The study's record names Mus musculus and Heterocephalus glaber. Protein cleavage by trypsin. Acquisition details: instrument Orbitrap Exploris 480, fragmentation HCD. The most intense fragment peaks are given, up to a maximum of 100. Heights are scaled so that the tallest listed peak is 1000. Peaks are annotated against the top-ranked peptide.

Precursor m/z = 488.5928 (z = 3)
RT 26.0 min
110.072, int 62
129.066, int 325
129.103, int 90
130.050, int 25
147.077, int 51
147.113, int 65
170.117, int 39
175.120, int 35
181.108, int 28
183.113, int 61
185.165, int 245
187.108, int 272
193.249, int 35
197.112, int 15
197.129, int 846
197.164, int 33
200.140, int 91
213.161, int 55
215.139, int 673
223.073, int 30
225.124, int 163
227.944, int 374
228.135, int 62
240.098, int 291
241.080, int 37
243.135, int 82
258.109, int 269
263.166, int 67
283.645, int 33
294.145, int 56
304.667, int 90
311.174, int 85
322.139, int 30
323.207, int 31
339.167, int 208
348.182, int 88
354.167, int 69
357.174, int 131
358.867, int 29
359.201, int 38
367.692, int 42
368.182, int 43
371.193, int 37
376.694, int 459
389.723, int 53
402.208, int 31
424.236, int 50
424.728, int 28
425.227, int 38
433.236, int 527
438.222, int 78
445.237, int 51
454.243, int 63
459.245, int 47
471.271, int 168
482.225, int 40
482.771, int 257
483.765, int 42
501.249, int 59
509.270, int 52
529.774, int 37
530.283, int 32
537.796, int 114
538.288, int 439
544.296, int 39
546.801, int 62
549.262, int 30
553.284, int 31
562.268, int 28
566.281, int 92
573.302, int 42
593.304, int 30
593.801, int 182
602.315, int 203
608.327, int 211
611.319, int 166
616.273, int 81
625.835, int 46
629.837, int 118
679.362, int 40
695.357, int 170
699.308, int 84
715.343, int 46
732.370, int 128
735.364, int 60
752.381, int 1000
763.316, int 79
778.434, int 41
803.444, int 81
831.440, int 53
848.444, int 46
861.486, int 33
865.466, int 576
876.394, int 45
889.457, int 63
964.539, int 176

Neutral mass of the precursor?
Computed: 1462.757 Da. Method: (m/z − 1.00728) × 3.

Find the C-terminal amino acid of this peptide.
Alanine (A)

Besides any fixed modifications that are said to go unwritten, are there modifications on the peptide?
None.

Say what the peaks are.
{"187.108": "y2", "471.271": "y4", "608.327": "y5", "304.667": "y5^2", "695.357": "y6", "348.182": "y6^2", "752.381": "y7", "376.694": "y7^2", "865.466": "y8", "433.236": "y8^2", "964.539": "y9", "482.771": "y9^2", "546.801": "y10^2", "611.319": "y11^2", "243.135": "b2", "454.243": "y4-NH3", "367.692": "y7-H2O^2", "368.182": "y7-NH3^2", "848.444": "y8-NH3", "537.796": "y10-H2O^2", "538.288": "y10-NH3^2", "602.315": "y11-H2O^2", "225.124": "b2-H2O", "354.167": "b3-H2O", "482.225": "b4-H2O", "215.139": "a2", "185.165": "internal-VI-CO", "200.140": "internal-QV-CO", "213.161": "internal-VI", "228.135": "internal-QV", "240.098": "internal-EQ-H2O", "258.109": "internal-EQ", "371.193": "internal-IEQ", "438.222": "internal-GSHR", "110.072": "imm H"}

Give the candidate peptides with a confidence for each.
{"EIEQVIGSHRQPA": 0.99}